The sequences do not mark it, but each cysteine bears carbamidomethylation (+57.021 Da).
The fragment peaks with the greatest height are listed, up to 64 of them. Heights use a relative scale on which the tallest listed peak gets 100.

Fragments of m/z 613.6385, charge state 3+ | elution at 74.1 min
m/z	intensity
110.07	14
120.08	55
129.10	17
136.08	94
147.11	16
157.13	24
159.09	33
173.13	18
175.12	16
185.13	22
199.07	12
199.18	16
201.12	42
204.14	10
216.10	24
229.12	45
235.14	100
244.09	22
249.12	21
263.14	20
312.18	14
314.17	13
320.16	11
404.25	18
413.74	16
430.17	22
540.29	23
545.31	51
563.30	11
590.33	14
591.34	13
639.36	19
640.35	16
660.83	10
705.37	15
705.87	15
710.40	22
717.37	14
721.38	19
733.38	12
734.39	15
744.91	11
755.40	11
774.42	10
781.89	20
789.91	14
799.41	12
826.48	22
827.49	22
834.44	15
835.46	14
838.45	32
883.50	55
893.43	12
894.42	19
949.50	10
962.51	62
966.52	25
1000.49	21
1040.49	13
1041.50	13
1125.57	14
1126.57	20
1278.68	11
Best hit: NEWMQALQQAVVEHR
Chance of being right: 99%
Mods: none
Monoisotopic mass: 1837.8894 Da
Bond coverage: 10 of 14
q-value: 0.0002
Protein's organism: Mus musculus
Observed mass: 1837.894 Da
Order taken from the database: N1-E2, Q5-L7, V12-E13
Ion assignments:
| m/z | ion |
|---|---|
| 110.07 | imm(H) |
| 159.09 | imm(W) |
| 175.12 | y1 |
| 216.10 | a2 |
| 244.09 | b2 |
| 312.18 | y2 |
| 430.17 | b3 |
| 540.29 | y4 |
| 639.36 | y5 |
| 705.37 | y12(2+) |
| 705.87 | y12(2+) isotope |
| 710.40 | y6 |
| 789.91 | y13-NH3(2+) |
| 838.45 | y7 |
| 949.50 | y8-NH3 |
| 966.52 | y8 |
| 1278.68 | y11 |

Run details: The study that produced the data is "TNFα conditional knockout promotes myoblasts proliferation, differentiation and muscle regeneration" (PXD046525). The sample material stems from Mus musculus. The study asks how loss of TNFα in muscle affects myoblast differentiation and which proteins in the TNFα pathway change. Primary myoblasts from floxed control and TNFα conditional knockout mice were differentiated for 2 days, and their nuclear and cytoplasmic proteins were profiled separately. The proteins underwent trypsin digestion. Instrument used: Orbitrap Exploris 480. Fragmentation used: HCD.